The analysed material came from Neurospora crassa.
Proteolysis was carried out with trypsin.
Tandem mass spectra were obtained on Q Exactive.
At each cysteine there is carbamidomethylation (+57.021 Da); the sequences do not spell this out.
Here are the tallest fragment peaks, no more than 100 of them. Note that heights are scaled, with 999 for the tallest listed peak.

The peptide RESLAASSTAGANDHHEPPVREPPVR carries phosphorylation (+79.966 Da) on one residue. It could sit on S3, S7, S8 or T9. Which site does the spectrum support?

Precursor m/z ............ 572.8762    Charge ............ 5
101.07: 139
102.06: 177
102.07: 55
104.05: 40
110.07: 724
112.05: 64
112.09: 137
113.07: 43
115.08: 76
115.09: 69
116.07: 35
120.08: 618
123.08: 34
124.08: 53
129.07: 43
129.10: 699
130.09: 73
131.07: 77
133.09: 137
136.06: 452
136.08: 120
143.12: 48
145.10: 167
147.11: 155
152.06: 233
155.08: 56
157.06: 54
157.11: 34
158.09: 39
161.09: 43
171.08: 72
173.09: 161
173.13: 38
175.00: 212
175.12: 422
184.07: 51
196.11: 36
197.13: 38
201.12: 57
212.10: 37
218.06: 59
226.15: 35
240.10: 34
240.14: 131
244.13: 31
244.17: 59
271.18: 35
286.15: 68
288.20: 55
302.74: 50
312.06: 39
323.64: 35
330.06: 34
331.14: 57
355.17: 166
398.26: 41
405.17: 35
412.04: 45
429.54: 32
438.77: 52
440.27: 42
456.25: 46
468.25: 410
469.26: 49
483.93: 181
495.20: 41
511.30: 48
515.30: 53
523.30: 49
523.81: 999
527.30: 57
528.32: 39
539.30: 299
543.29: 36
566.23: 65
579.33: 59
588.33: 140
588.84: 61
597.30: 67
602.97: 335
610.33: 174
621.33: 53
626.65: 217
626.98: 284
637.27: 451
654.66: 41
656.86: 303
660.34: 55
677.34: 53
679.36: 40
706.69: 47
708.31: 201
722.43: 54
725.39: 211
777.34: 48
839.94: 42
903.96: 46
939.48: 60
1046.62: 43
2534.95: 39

The modified site is S3, giving RES[+79.9663]LAASSTAGANDHHEPPVREPPVR. Placement on S3 fits b4 at 566.23, b5 at 637.27 and b6 at 708.31; placement on S7 does not. ion(s): b4 at 566.23, b5 at 637.27 and b6 at 708.31 | fits: S3 | does not fit: S8. Checked against b4 at 566.23, b5 at 637.27 and b6 at 708.31: S3 fits, no fit for T9.

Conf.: 99%
Fragment matches:
523.81  y9++
110.07  immonium H
637.27  b5
175.12  y1
602.97  y16+++
656.86  y11++
539.30  b5-H3PO4
626.98  y17+++ isotope
626.65  y17+++
725.39  y12++
708.31  b6
483.93  y12+++
102.06  immonium E
610.33  b6-H3PO4
145.10  int. TA-CO
355.17  b3-H3PO4
173.09  int. TA
588.33  y10++
101.07  int. AG-CO
112.09  immonium R-NH3
286.15  b2
566.23  b4
939.48  y17++
579.33  y5-H2O
155.08  int. TA-H2O
660.34  y18+++
515.30  y9-NH3++
777.34  b7-H2O
903.96  y16++
129.07  int. AG
1046.62  y9
158.09  y1-NH3
197.13  int. PV
157.11  y1-H2O